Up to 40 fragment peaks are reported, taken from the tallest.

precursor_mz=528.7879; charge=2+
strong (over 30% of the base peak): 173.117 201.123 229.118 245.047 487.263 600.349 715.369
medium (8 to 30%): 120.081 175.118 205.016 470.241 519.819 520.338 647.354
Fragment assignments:
175.118 → y(1)
201.123 → a(2)
229.118 → b(2)
470.241 → y(4)-17
487.263 → y(4)
600.349 → y(5)
715.369 → y(6)
Best hit: DLIDLPQSR
Estimated probability: 99%
Lower-ranked matches: n/a
Mods: none | Monoisotopic mass: 1055.5611 Da | Share of listed intensity explained: 68% | Bonds covered: 5 of 8 | Protein match: Alpha-1,2-mannosidase, putative subfamily (AFUA_6G13760, Q4WLF0) | Peptide ends: one end was not made by the enzyme

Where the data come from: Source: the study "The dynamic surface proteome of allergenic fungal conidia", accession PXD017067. The study profiles surface-exposed and secreted proteins of allergenic fungal conidia by trypsin shaving, comparing the Aspergillus fumigatus surface proteome across growth temperatures and germination stages, and extends the comparison to Alternaria alternata, Penicillium rubens and Cladosporium herbarum. Proteins were digested with trypsin. The experiment used Q Exactive as its mass spectrometer.